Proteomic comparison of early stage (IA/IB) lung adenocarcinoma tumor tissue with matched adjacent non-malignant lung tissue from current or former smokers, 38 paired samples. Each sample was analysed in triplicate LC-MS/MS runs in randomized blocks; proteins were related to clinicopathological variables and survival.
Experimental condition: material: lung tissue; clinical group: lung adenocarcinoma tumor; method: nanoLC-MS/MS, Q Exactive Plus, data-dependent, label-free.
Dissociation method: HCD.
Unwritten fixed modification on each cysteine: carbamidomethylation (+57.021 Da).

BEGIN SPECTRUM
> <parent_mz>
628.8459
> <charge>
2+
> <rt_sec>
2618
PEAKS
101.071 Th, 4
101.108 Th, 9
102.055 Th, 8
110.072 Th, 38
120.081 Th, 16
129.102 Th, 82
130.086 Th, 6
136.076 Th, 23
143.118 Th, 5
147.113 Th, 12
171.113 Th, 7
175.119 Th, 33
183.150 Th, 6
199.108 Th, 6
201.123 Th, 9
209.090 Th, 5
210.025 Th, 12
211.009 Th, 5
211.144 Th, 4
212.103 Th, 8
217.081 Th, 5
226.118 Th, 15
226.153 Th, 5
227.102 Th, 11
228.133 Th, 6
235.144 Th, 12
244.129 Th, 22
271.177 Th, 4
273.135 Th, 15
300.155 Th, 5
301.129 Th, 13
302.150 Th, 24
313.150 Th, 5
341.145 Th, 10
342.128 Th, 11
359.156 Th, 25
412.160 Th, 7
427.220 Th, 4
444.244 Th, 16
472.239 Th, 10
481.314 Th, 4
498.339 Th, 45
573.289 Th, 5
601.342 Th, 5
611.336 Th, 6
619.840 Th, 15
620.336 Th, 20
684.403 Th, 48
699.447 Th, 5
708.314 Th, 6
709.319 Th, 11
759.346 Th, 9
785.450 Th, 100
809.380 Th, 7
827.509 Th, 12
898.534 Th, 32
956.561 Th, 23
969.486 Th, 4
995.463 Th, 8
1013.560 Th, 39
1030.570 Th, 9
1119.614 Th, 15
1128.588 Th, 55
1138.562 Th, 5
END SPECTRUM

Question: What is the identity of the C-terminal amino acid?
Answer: Arginine (R).

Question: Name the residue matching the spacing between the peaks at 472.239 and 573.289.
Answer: A gap of 101.050 fits threonine (T), residue mass 101.048.

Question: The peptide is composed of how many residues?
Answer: Residues: 11.

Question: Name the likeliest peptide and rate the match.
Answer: KDDITGEPLIR
How sure: 0.99

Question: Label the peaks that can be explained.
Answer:
ion	m/z
a1	101.108
E immonium	102.055
y1	175.119
internal-PL-CO	183.150
internal-PL	211.144
b2-H2O	226.118
b2-NH3	227.102
b2	244.129
y2-NH3	271.177
b3-H2O	341.145
b3-NH3	342.128
b3	359.156
a4	444.244
b4	472.239
y4-NH3	481.314
y4	498.339
b5	573.289
precursor-H2O++	619.840
precursor-NH3++	620.336
y6	684.403
b7	759.346
y7	785.450
y8	898.534
b9	969.486
y9	1013.560
y10	1128.588

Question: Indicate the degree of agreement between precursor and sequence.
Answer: Error 0.0 ppm vs. calculated m/z 628.8459.

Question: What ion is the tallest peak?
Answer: That peak, m/z 785.450, is y7: the last 7 residues (TGEPLIR), charge 1+.

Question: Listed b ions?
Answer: b2, b3, b4, b5, b7 and b9.

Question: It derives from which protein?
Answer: Adenylate kinase 2, mitochondrial (AK2, P54819), residues 164 to 174.